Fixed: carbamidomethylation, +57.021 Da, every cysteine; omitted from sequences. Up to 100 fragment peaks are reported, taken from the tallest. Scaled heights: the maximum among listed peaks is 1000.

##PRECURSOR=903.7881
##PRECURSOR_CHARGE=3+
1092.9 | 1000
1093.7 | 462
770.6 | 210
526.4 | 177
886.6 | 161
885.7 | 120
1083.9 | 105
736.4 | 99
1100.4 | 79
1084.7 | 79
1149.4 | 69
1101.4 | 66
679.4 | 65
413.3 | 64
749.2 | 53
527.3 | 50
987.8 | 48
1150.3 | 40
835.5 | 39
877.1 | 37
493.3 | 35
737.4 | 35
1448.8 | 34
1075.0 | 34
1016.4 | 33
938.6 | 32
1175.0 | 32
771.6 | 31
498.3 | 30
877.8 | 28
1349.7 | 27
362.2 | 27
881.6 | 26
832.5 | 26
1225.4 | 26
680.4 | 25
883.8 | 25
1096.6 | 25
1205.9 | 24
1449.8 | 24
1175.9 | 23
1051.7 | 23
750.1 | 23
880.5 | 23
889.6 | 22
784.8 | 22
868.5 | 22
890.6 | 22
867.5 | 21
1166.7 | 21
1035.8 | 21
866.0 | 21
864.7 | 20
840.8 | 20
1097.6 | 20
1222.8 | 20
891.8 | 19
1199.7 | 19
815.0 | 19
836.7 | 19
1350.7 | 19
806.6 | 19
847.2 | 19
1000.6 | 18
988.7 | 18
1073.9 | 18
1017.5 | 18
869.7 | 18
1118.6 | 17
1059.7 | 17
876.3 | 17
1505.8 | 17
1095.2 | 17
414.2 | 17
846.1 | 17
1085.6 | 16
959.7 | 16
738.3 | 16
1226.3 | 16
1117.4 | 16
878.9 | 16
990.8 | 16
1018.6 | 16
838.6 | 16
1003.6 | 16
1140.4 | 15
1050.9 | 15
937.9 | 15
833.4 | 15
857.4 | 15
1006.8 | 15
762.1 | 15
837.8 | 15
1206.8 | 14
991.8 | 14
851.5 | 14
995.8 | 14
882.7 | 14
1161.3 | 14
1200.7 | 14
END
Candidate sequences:
1. GLELIPSENFVSASVMEAVGSVMTNK | 0.99
Molecular formula: C117H193N29O40S2; Calculated mass: 2708.3401 Da; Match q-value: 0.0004; Measured neutral mass: 2708.342 Da
Annotated peaks: 362.2 is y3, 413.3 is b4, 414.2 is b4+i, 493.3 is y4, 498.3 is a5, 526.4 is b5, 527.3 is b5+i, 736.4 is y7, 737.4 is y7+i, 835.5 is y8, 1083.9 is y21-H2O^2 or y21-NH3^2, 1092.9 is y21^2, 1166.7 is y11

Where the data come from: Origin (species): Chlamydomonas reinhardtii. Sample conditions: run type: fraction series; strain: UTEX 2337 (cell wall-less); material: whole cells; extract: nuclear extract (CelLytic PN kit); method: size exclusion fractionation (BioSep-SEC-s4000), Orbitrap Fusion; fraction: 27. enzyme=trypsin. Fragment tolerance: 0.5 m/z.